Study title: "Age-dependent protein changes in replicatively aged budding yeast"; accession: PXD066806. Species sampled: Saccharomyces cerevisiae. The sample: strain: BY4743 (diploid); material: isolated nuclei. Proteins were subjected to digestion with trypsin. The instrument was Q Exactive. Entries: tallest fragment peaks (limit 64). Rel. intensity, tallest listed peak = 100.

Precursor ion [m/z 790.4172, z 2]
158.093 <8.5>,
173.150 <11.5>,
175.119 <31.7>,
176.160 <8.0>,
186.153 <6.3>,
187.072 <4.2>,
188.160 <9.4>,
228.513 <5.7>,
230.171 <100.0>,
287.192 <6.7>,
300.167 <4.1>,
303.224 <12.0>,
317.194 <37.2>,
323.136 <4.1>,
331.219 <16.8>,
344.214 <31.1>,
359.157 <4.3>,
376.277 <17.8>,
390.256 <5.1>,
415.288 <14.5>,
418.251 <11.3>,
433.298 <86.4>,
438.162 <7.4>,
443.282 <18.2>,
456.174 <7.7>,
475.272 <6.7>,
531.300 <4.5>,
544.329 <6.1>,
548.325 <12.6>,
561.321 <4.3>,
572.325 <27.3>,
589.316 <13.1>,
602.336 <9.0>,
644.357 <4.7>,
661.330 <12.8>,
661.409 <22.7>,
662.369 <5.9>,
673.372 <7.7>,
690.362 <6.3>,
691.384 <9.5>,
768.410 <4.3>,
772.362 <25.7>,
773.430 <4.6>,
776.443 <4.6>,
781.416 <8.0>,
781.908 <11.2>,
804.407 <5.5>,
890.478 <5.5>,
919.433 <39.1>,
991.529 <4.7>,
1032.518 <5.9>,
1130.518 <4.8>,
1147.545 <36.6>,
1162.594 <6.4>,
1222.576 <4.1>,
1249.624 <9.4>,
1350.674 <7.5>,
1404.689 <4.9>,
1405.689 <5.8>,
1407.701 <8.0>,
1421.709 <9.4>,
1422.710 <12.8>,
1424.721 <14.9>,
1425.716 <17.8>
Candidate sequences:
* (+229.16)-DSVC(+57.02)DILN(+0.98)GK(+229.16) - 0.95
Elemental formula: C61[13C]8H116N14[15N]2O23S; Calculated monoisotopic mass: 1578.8329 Da; Intensity explained: 41%; Bond coverage: 5 of 9; Protein match: Phospho-2-dehydro-3-deoxyheptonate aldolase, phenylalanine-inhibited (ARO3, P14843); Position in protein: 50-59; Order not fixed by the main ion series: D1-V3, C4-I6
Peak annotations: intact tag 230.171, y1 376.277, y2-18 415.288, y2 433.298, b3 531.300, y3 548.325, y4 661.409, precursor-18(2+) 781.416, precursor-17(2+) 781.908, b6 919.433, b7 1032.518, b8-17 1130.518, b8 1147.545